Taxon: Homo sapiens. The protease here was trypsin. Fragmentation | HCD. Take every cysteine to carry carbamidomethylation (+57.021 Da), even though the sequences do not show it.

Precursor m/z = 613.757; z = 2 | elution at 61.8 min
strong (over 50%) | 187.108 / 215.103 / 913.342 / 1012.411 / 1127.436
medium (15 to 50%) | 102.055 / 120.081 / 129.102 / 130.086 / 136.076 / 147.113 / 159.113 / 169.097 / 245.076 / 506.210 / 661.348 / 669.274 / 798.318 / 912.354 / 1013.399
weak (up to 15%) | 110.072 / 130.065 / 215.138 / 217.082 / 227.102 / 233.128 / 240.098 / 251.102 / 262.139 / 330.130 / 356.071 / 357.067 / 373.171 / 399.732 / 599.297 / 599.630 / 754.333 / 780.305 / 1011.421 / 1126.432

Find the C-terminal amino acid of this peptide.
Lysine (K).

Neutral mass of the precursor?
The neutral mass is 1225.499 Da, from (m/z − 1.00728) × 2.

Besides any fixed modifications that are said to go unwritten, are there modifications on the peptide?
Yes, the following: deamidation on N9.

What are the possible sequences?
VDVDEYDEN[+0.9840]K
Estimated confidence: 99%

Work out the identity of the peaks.
102.055 (immonium E), 129.102 (y(1)-H2O), 130.086 (y(1)-NH3), 136.076 (immonium Y), 147.113 (y(1)), 187.108 (a(2)), 215.103 (b(2)), 217.082 (int DE-CO), 245.076 (int DE), 262.139 (y(2)), 330.130 (int DVD), 373.171 (y(3)-H2O), 506.210 (y(4)), 669.274 (y(5)), 780.305 (y(6)-H2O), 798.318 (y(6)), 913.342 (y(7)), 1012.411 (y(8)), 1127.436 (y(9))